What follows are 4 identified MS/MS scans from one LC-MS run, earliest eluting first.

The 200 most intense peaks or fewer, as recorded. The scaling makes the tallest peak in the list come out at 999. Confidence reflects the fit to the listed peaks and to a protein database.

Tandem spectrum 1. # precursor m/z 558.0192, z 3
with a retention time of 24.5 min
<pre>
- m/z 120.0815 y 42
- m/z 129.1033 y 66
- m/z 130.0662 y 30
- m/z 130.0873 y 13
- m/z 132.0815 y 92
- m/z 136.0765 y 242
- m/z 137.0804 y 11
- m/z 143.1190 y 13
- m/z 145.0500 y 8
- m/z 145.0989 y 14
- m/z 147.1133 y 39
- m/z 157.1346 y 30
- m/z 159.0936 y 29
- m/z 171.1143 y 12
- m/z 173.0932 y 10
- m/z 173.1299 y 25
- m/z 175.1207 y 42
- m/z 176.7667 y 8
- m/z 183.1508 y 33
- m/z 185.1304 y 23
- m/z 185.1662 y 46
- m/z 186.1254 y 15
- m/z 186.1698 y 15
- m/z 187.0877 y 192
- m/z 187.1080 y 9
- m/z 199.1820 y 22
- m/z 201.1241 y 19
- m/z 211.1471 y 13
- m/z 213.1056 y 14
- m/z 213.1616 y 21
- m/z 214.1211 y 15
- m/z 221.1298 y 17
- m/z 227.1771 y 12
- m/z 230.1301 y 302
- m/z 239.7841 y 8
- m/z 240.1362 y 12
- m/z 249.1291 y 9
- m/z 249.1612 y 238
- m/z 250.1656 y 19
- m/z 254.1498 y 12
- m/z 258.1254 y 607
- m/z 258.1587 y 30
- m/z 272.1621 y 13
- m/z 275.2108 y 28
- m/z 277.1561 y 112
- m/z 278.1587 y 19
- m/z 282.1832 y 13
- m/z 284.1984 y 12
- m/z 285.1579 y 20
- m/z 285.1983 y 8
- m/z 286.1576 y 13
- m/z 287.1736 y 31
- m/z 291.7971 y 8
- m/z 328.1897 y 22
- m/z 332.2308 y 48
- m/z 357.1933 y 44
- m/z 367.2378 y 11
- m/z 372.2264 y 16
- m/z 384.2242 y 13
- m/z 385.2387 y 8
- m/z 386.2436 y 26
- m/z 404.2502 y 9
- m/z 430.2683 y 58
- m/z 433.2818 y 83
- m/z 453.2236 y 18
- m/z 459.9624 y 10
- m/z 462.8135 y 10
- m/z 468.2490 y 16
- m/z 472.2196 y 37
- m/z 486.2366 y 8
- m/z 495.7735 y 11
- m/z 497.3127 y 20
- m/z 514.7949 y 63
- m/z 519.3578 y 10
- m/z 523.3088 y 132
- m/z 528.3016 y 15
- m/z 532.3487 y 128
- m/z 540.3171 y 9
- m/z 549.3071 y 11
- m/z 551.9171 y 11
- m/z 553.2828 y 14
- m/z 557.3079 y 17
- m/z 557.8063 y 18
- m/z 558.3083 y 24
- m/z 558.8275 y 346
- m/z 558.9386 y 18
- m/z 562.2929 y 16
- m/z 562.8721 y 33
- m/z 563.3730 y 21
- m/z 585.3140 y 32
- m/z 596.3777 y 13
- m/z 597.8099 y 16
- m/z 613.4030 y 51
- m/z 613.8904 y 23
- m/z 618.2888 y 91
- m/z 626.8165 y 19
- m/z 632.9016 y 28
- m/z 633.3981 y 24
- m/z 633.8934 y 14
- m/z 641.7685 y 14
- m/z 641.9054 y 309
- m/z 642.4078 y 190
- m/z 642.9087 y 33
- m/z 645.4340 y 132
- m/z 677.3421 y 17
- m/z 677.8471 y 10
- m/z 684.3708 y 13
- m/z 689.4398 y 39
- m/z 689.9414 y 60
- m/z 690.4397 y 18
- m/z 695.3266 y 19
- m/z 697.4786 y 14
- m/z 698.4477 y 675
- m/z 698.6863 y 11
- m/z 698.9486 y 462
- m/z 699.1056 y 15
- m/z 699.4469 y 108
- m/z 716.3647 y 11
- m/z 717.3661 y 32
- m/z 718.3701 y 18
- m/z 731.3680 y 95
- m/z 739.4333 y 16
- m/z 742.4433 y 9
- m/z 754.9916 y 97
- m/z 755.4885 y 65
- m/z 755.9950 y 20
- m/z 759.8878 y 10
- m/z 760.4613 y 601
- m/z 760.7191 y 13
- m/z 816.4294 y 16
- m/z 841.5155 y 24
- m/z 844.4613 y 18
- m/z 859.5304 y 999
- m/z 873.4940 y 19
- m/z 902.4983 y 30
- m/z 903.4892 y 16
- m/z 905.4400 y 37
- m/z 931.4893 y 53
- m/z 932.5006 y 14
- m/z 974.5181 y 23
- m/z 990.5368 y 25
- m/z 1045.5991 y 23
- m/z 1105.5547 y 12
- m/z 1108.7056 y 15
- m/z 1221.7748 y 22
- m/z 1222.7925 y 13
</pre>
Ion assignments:
immonium Y: 136.0765
immonium Y 13C: 137.0804
y(1): 175.1207
a(2): 249.1612
a(2) 13C: 250.1656
int(LGT-H2O): 254.1498
int(LGT): 272.1621
b(2): 277.1561
b(2) 13C: 278.1587
int(LLG): 284.1984
b(3)-H2O: 372.2264
y(8)^2: 462.8135
y(9)^2: 519.3578
b(10)-NH3^2: 528.3016
y(10)^2: 562.8721
y(10)^2 13C: 563.3730
y(11)^2: 613.4030
y(12)-H2O^2: 632.9016
y(12)-H2O^2 13C: 633.3981
y(12)^2: 641.9054
y(12)^2 13C: 642.4078
y(12)^2 13C2: 642.9087
y(13)-H2O^2: 689.4398
y(13)-NH3^2: 689.9414
y(13)-NH3^2 13C: 690.4397
y(6): 697.4786
y(13)^2: 698.4477
y(13)^2 13C: 698.9486
y(13)^2 13C2: 699.4469
y(14)^2: 754.9916
y(14)^2 13C: 755.4885
y(14)^2 13C2: 755.9950
Best hit: YLLGTSIARPLIAKR [0.85]
Mods: none
Calculated monoisotopic mass: 1671.0196 Da
Error: +9.7 ppm
Explained intensity: 34%
Observed mass: 1671.036 Da
Likely co-fragmented peptide: AWVDIVTGKK (2+, m/z 558.83): y(1) 147.1133, b(2) 258.1254, y(2) 275.2108, y(3) 332.2308, b(3) 357.1933, y(4) 433.2818, b(4) 472.2196, y(5) 532.3487, y(6) 645.4340, y(7) 760.4613, y(8) 859.5304

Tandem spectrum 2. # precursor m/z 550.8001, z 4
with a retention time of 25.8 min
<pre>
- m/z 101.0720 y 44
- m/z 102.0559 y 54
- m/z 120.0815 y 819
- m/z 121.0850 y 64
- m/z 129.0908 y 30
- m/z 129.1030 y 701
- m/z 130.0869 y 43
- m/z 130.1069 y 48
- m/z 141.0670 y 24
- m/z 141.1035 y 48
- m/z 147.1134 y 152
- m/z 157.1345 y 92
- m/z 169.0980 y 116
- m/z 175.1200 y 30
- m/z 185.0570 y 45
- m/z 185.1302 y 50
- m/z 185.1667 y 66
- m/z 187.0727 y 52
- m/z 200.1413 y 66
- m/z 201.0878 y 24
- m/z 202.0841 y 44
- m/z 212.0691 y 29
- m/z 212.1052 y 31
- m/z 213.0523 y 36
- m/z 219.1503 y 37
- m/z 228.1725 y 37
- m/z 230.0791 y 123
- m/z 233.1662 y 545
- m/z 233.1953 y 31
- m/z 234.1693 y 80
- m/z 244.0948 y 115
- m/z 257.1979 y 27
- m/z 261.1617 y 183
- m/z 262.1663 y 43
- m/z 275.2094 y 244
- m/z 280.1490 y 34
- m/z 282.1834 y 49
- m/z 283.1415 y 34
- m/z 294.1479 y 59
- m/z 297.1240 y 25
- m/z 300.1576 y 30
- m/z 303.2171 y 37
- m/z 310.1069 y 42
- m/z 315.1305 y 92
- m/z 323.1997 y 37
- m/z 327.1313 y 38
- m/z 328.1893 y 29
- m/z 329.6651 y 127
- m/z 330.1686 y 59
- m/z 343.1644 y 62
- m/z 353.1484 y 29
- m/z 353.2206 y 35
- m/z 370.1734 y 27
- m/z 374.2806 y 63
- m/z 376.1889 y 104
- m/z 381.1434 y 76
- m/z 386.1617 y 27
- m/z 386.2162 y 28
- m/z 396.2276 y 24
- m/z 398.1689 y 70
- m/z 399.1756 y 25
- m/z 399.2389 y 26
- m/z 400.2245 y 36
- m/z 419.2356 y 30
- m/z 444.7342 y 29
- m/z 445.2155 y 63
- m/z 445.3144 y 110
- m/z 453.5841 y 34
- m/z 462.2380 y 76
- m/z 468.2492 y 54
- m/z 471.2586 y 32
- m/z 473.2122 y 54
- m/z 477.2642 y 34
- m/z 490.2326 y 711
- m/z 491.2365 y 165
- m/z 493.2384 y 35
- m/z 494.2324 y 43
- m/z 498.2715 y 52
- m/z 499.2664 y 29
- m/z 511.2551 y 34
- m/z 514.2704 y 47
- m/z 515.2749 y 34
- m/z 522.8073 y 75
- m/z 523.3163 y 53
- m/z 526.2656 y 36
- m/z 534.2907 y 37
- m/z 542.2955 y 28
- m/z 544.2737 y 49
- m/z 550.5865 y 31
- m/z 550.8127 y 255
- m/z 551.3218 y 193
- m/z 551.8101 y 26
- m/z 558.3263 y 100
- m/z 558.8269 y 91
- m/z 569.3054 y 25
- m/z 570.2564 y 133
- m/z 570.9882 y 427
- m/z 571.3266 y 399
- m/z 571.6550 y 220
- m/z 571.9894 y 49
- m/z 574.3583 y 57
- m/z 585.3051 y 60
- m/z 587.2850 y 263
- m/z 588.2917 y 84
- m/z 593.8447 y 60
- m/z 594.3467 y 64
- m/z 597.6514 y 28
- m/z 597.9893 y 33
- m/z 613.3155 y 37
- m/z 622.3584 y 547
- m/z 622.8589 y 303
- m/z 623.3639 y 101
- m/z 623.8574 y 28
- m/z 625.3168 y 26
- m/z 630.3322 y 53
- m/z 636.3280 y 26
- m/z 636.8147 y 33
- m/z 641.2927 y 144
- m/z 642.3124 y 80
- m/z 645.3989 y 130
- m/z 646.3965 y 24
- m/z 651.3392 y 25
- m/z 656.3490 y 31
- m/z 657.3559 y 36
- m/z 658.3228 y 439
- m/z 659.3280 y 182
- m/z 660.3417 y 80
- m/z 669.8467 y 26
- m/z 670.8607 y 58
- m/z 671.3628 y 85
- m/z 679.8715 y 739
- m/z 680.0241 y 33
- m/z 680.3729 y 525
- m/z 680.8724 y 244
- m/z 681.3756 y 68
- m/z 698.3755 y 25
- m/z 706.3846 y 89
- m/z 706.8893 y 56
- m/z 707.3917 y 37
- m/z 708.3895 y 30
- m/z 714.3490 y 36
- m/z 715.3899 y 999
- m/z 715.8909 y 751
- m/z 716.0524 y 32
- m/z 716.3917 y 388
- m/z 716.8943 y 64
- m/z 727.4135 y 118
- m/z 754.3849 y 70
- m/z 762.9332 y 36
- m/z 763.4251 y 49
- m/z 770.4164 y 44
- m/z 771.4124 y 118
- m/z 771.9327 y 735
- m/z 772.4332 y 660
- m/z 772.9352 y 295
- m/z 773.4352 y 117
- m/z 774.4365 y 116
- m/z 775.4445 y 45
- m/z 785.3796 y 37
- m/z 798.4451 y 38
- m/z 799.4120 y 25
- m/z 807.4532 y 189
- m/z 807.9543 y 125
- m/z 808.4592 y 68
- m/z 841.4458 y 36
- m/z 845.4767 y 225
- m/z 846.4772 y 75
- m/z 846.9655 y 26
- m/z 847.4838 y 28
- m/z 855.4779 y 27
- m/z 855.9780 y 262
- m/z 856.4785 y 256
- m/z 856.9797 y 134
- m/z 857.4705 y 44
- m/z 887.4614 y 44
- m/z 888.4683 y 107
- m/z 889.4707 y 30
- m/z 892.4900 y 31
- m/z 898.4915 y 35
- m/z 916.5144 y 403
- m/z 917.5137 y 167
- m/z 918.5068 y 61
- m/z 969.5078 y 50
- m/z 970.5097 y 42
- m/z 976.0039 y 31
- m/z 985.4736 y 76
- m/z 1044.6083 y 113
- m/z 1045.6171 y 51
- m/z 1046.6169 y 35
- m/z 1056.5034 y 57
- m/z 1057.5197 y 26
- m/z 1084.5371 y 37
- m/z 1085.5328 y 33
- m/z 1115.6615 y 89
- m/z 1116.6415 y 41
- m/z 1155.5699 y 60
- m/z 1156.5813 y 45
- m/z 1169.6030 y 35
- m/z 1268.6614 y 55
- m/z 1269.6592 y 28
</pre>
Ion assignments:
immonium E: 102.0559
immonium F: 120.0815
immonium F 13C: 121.0850
y(1)-H2O: 129.1030
y(1)-NH3: 130.0869
y(1)-H2O 13C: 130.1069
int(PA-CO): 141.1035
y(1): 147.1134
int(AL-CO): 157.1345
int(PA): 169.0980
int(AL): 185.1302
int(AD): 187.0727
int(AK): 200.1413
int(AE): 201.0878
int(DN-CO): 202.0841
int(NP): 212.1052
int(VK): 228.1725
int(DN): 230.0791
a(2): 233.1662
a(2) 13C: 234.1693
int(ADG): 244.0948
y(2)-H2O: 257.1979
b(2): 261.1617
b(2) 13C: 262.1663
y(2): 275.2094
int(PAL): 282.1834
int(NPA): 283.1415
int(LAD): 300.1576
int(ADGA): 315.1305
y(6)^2: 323.1997
int(DNP): 327.1313
int(LDN): 343.1644
int(PALA): 353.2206
y(3): 374.2806
b(3): 376.1889
int(NPAL): 396.2276
int(DNPA): 398.1689
int(DNPA) 13C: 399.1756
int(KAAE): 400.2245
y(4): 445.3144
y(14)^3: 453.5841
a(4): 462.2380
int(PALAD): 468.2492
y(15)^3: 477.2642
b(4): 490.2326
b(4) 13C: 491.2365
y(10)^2: 522.8073
y(11)^2: 558.3263
y(11)^2 13C: 558.8269
b(5)-NH3: 570.2564
y(18)^3: 570.9882
y(18)^3 13C: 571.3266
y(5): 574.3583
b(5): 587.2850
b(5) 13C: 588.2917
y(12)^2: 593.8447
y(12)^2 13C: 594.3467
y(13)^2: 622.3584
y(13)^2 13C: 622.8589
y(13)^2 13C2: 623.3639
a(6): 630.3322
b(6)-NH3: 641.2927
y(6): 645.3989
y(6) 13C: 646.3965
b(6): 658.3228
b(6) 13C: 659.3280
b(14)-NH3^2: 669.8467
y(14)-H2O^2: 670.8607
y(14)-NH3^2: 671.3628
y(14)^2: 679.8715
y(14)^2 13C: 680.3729
y(14)^2 13C2: 680.8724
y(14)^2 13C3: 681.3756
y(15)-H2O^2: 706.3846
y(15)-H2O^2 13C: 706.8893
y(15)-H2O^2 13C2: 707.3917
y(15)^2: 715.3899
y(15)^2 13C: 715.8909
y(15)^2 13C2: 716.3917
y(15)^2 13C3: 716.8943
b(7)-NH3: 754.3849
y(16)-H2O^2: 762.9332
y(16)-NH3^2: 763.4251
b(7): 771.4124
y(16)^2: 771.9327
y(16)^2 13C: 772.4332
y(16)^2 13C2: 772.9352
y(16)^2 13C3: 773.4352
y(17)-H2O^2: 798.4451
y(17)^2: 807.4532
y(17)^2 13C: 807.9543
y(17)^2 13C2: 808.4592
y(8): 845.4767
y(8) 13C: 846.4772
y(18)-H2O^2: 846.9655
y(8) 13C2: 847.4838
y(18)^2: 855.9780
y(18)^2 13C: 856.4785
y(18)^2 13C2: 856.9797
y(9): 916.5144
y(9) 13C: 917.5137
y(10): 1044.6083
y(10) 13C: 1045.6171
y(10) 13C2: 1046.6169
Best hit: FLDNPALADGAAKAAEAEAVKK [0.99]
Mods: none
Calculated monoisotopic mass: 2199.1535 Da
Error: +8.1 ppm
Explained intensity: 79%
Observed mass: 2199.171 Da

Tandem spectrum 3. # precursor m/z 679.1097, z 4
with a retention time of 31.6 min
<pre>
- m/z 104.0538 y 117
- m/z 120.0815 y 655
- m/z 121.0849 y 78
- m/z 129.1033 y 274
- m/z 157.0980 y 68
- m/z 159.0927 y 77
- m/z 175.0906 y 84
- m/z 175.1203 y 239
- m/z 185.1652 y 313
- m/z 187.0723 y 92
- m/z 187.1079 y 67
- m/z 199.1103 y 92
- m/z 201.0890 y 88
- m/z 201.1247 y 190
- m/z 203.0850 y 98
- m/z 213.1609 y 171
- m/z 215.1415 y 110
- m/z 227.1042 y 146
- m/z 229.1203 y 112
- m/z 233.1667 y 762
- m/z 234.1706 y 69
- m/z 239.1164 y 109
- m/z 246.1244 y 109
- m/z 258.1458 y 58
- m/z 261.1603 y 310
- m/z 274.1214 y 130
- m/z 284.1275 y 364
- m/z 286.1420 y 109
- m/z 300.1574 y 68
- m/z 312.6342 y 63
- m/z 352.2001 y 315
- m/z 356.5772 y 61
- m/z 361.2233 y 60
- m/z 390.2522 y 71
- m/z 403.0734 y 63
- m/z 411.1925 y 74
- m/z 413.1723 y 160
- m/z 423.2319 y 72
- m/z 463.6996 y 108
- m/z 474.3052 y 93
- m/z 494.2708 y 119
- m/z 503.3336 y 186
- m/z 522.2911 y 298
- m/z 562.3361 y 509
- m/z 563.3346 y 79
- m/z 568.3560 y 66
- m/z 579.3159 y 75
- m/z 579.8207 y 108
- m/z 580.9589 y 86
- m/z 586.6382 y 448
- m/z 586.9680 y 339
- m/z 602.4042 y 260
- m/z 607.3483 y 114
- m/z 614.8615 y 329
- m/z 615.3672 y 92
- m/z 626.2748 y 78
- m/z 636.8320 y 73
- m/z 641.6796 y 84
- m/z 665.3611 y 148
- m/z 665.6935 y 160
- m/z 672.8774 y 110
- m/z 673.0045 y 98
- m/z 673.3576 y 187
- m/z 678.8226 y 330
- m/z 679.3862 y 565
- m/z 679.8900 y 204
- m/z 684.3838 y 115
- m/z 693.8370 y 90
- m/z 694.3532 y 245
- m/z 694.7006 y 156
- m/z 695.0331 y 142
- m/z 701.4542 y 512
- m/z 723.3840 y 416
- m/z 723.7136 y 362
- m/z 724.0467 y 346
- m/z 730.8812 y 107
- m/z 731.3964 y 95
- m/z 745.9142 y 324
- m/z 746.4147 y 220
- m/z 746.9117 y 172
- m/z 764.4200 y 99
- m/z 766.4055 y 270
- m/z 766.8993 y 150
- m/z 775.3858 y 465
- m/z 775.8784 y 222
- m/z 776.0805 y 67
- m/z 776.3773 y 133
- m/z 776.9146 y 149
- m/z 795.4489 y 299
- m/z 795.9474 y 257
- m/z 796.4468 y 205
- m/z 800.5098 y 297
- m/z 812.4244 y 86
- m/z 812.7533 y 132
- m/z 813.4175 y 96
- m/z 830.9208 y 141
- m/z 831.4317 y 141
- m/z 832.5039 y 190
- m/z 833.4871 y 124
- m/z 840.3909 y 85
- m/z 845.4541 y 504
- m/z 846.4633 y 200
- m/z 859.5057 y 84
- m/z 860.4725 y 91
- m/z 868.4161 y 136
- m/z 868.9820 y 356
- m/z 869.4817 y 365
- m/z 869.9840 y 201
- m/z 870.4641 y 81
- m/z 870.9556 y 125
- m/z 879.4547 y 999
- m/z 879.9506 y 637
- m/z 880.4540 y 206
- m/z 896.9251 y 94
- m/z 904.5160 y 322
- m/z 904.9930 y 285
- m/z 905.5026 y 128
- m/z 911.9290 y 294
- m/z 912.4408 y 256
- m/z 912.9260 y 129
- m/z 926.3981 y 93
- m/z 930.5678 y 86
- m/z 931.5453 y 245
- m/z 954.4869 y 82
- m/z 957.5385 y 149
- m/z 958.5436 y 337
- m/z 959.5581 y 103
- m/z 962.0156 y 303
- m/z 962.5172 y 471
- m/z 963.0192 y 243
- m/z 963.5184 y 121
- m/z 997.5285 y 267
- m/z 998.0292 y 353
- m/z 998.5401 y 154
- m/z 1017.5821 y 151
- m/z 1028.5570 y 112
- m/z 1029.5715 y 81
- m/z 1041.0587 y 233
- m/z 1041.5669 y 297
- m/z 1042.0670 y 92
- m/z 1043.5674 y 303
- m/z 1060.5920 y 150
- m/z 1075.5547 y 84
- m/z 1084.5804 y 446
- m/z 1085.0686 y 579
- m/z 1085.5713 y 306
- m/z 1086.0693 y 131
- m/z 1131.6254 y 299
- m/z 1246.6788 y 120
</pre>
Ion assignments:
immonium F: 120.0815
immonium F 13C: 121.0849
y(1): 175.1203
a(2): 233.1667
a(2) 13C: 234.1706
b(2): 261.1603
int(EGV): 286.1420
int(LEG): 300.1574
y(11)^2: 614.8615
y(11)^2 13C: 615.3672
y(17)^3: 641.6796
y(18)^3: 665.3611
y(18)^3 13C: 665.6935
y(19)^3: 694.3532
y(20)^3: 723.3840
y(20)^3 13C: 723.7136
y(20)^3 13C2: 724.0467
y(13)^2: 745.9142
y(13)^2 13C: 746.4147
y(13)^2 13C2: 746.9117
y(14)^2: 795.4489
y(14)^2 13C: 795.9474
y(14)^2 13C2: 796.4468
y(15)-NH3^2: 860.4725
y(15)^2: 868.9820
y(15)^2 13C: 869.4817
y(15)^2 13C2: 869.9840
y(16)^2: 904.5160
y(17)^2: 962.0156
y(17)^2 13C: 962.5172
y(17)^2 13C2: 963.0192
y(17)^2 13C3: 963.5184
y(18)^2: 997.5285
y(18)^2 13C: 998.0292
y(19)^2: 1041.0587
y(19)^2 13C: 1041.5669
y(19)^2 13C2: 1042.0670
y(20)-H2O^2: 1075.5547
y(20)^2: 1084.5804
Best hit: FLEGVSSADAFVFDKTGTLTQARPR [0.90]
Mods: none
Calculated monoisotopic mass: 2712.3871 Da
Error: +8.3 ppm
Explained intensity: 34%
Observed mass: 2712.410 Da

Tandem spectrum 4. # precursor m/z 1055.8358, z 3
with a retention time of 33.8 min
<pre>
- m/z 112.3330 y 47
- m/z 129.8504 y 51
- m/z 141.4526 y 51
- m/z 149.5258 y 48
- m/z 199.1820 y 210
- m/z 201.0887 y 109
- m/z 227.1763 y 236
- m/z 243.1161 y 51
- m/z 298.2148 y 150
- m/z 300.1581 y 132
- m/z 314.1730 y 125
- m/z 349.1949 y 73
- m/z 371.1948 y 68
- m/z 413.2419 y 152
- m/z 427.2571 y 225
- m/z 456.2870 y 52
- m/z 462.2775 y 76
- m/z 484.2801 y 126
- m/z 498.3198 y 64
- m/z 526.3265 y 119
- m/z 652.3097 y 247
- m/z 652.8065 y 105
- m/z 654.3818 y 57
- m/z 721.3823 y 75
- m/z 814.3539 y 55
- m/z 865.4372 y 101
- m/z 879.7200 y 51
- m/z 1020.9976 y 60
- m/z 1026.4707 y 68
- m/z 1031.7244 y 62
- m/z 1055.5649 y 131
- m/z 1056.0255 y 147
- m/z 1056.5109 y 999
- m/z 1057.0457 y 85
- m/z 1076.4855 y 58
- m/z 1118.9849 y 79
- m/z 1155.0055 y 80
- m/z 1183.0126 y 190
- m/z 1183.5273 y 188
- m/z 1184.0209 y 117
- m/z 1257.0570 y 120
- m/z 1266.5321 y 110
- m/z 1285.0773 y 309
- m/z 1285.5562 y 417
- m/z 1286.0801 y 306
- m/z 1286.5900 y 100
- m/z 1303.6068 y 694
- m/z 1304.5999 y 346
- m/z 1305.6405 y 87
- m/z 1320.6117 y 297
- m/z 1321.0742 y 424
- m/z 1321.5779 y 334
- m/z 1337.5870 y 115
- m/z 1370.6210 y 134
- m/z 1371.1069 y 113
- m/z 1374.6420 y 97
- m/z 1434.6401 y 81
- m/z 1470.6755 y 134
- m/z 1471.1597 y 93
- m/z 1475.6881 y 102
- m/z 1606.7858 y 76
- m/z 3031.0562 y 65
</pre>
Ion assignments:
a(2): 199.1820
int(AE): 201.0887
b(2): 227.1763
b(3): 298.2148
int(AEV): 300.1581
int(LAE): 314.1730
y(3): 349.1949
int(AEVA): 371.1948
int(LAEV): 413.2419
b(4): 427.2571
y(4): 462.2775
b(5): 526.3265
y(13)^2: 652.3097
y(13)^2 13C: 652.8065
b(7): 654.3818
y(7): 721.3823
y(9): 865.4372
y(22)^2: 1118.9849
y(24)^2: 1183.0126
y(26)^2: 1285.0773
y(13): 1303.6068
y(13) 13C: 1304.5999
y(14): 1374.6420
y(29)^2: 1434.6401
y(15): 1475.6881
Best hit: ILAEVAGFGASGDAYHMTAPPEDGSGMALAMK [0.90]
Mods: none
Calculated monoisotopic mass: 3164.4617 Da
Error: +7.5 ppm
Explained intensity: 43%
Observed mass: 3164.486 Da

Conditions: Experimental condition: material: cells; genotype: wild type; treatment: electron donor: ethanol; dose: 20 mM; medium: sulfate basal medium with cobalt and vitamin B12; time: mid-exponential phase. The peptides result from digestion with trypsin. How were the spectra acquired? On Orbitrap Exploris 480, using HCD.